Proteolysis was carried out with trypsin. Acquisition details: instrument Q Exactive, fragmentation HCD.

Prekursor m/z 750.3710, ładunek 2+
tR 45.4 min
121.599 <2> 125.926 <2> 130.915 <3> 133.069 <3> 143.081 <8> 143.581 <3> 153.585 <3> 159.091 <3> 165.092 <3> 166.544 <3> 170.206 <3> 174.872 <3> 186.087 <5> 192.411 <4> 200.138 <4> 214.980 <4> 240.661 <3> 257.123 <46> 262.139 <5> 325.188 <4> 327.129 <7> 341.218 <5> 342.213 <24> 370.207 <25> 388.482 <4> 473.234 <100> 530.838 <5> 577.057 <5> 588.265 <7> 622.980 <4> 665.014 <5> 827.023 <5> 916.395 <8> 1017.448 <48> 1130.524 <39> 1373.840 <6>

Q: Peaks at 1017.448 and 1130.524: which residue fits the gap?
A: Delta = 113.076; match: leucine or isoleucine (L/I) (residue mass 113.084).

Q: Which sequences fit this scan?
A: AANLLTNDVDPNDK
Estimated probability: 99%

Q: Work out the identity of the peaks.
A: {"262.139": "y2", "473.234": "y4", "588.265": "y5", "916.395": "y8", "1017.448": "y9", "1130.524": "y10", "143.081": "b2", "257.123": "b3", "370.207": "b4", "342.213": "a4", "186.087": "internal AN", "327.129": "internal DPN", "341.218": "internal NLL"}

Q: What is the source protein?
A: Isocitrate lyase (THSYN_16275, A0A2K8UAA6), residues 237 to 250.